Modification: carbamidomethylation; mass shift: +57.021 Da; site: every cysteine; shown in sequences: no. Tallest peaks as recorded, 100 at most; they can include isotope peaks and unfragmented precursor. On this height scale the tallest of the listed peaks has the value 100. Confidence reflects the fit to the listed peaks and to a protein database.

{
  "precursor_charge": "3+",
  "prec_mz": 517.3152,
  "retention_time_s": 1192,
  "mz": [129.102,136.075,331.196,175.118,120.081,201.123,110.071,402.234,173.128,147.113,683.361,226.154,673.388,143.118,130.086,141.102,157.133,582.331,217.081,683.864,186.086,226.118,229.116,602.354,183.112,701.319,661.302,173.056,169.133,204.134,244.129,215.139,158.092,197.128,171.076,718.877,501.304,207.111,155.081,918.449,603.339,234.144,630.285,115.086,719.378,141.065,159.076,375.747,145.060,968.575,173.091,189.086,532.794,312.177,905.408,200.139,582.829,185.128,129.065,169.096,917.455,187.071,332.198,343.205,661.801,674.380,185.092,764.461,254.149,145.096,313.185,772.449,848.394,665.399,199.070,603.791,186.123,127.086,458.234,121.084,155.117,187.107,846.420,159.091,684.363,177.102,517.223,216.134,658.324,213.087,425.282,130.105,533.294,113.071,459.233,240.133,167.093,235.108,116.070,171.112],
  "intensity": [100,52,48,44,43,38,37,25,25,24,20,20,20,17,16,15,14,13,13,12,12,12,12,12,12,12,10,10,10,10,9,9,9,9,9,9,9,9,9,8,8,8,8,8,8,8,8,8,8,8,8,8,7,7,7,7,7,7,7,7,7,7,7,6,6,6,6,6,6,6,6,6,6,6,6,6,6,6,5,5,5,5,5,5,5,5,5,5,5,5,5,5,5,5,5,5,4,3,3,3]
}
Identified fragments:
y1 147.113
y2 234.144
y3 331.196
y4 402.234
y5 501.304
y6 602.354
y7 673.388
y8 772.449
y10 968.575
b2 229.116
y1-H2O 129.102
y1-NH3 130.086
y2-H2O 216.134
y3-H2O 313.185
a2 201.123
y1-H2O M+1 130.105
y3 M+1 332.198
Interpretation: LDKPKPVVATVAPSK (confidence 99%)
Modified residues: none | Molecular formula: C71H124N18O20 | Theoretical neutral mass: 1548.9239 Da | Error: -0.1 ppm | Explained intensity: 30% | Bond coverage: 10 of 14 | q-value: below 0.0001 | Source protein: Chromatin target of PRMT1 protein C-terminal domain-containing protein (PHATRDRAFT_48203, B7G6C0) | Organism: Phaeodactylum tricornutum | Neutral mass: 1548.924 Da | Stretches of unproven order: L1-D2, K3-K5, P6-V7

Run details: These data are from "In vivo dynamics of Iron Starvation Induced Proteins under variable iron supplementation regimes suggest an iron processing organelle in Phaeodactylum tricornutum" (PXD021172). The sample is from Phaeodactylum tricornutum. The sample: material: cells. Protein digestion was performed with trypsin. The instrument used was Q Exactive Plus.